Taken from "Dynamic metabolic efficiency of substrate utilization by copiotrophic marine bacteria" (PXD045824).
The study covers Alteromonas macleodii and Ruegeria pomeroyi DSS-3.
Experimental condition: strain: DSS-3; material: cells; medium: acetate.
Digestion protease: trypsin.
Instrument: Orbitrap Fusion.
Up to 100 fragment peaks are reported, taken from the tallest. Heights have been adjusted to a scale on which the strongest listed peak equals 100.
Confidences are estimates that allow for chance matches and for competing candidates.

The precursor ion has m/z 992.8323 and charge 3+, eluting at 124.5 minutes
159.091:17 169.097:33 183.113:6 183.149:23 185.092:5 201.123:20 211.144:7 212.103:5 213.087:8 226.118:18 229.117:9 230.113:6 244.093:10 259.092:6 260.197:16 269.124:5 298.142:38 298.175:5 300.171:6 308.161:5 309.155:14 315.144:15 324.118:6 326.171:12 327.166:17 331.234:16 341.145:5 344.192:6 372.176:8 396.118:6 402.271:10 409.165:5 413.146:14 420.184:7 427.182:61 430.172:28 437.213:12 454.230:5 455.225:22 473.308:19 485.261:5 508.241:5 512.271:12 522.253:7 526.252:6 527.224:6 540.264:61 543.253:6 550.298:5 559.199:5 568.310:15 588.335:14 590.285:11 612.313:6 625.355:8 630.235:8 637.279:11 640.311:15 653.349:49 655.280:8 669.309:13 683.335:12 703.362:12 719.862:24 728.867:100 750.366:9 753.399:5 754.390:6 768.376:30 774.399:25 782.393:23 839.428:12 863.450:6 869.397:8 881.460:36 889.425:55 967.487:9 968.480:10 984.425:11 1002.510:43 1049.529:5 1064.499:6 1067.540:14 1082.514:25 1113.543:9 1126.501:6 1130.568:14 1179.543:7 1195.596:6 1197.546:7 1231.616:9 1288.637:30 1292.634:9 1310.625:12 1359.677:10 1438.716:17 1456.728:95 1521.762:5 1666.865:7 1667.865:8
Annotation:
y2 +LK: 260.197
y3 +A: 331.234
y4 +A: 402.271
y5 +A: 473.308
y6 +D: 588.335
y7 +D: 703.362
y8 +A: 774.399
y9 +D: 889.425
y10 +I: 1002.510
y11 +Q: 1130.568
y12 +T: 1231.616
y13 +G: 1288.637
y14 +A: 1359.677
y15 +P: 1456.728
y15²⁺: 728.867
y17 +PI: 1666.865
b2 +EV: 229.117
b3 +P: 326.171
b5 +AE: 526.252
b7 +EL: 768.376
b8 +I: 881.460
b9 +W: 1067.540
b10 +Q: 1195.596
b11 +D: 1310.625
y11-NH3: 1113.543
y15-H2O: 1438.716
y15-H2O²⁺: 719.862
b3-H2O: 308.161
b5-H2O: 508.241
b6-H2O: 637.279
b7-H2O: 750.366
b8-H2O: 863.450
b9-H2O: 1049.529
a2: 201.123
a3: 298.175
internal PA: 169.097
internal PI-CO: 183.149
internal DP-CO: 185.092
internal PI: 211.144
internal TQ-H2O: 212.103
internal DP: 213.087
internal PAG: 226.118
internal TQ: 230.113
internal QD: 244.093
internal EE: 259.092
internal PAE: 298.142
internal IW: 300.171
internal WQ: 315.144
internal PAGT: 327.166
internal QDP: 341.145
internal EEL: 372.176
internal PAEE: 427.182
internal WQD: 430.172
internal QDPI: 454.230
internal PAGTQ: 455.225
internal EELI: 485.261
internal WQDP: 527.224
internal PAEEL: 540.264
internal IWQD: 543.253
internal PAGTQI: 568.310
internal PAEELI: 653.349
immonium W: 159.091
y17 isotope: 1667.865
First choice: EVPAEELIWQDPIPAGTQIDADDAAALK
Probability: 0.99
Modifications: none; Chemical formula: C132H206N32O46; Calculated mass: 2975.4764 Da; Share of listed intensity explained: 78%; Bonds covered: 22 of 27; Protein match: Catalase-peroxidase (katG, Q5LLG6); Residues: 428-455; Neutral mass: 2975.475 Da